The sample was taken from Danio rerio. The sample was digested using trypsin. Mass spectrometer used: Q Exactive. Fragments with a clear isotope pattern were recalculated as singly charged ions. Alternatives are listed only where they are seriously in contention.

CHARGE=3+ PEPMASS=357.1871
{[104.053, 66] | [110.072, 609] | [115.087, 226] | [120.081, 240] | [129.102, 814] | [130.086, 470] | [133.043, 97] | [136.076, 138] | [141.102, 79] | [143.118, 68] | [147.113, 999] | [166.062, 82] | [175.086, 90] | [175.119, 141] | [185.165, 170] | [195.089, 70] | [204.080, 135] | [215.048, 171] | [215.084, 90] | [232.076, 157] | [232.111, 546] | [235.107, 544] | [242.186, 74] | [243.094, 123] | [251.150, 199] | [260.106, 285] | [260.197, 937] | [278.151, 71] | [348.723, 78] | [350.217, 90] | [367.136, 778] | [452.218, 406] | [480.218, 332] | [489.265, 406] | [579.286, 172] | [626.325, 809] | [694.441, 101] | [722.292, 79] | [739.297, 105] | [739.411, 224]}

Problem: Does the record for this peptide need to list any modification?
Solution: Affirmative: carbamidomethylation on C2.

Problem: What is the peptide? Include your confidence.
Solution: AC(+57.02)VIHGGDLK
Posterior probability: 0.99

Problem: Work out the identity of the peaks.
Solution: imm. H 110.07 | y(1)-H2O 129.10 | y(1)-NH3 130.09 | imm. C(cam) 133.04 | y(1) 147.11 | internal HG 195.09 | a(2) 204.08 | b(2) 232.08 | internal C(+57.02)V-CO 232.11 | y(2)-H2O 242.19 | internal IH 251.15 | internal C(+57.02)V 260.11 | y(2) 260.20 | internal VIH 350.22 | internal HGGD 367.14 | y(5) 489.27 | y(6) 626.33 | y(7) 739.41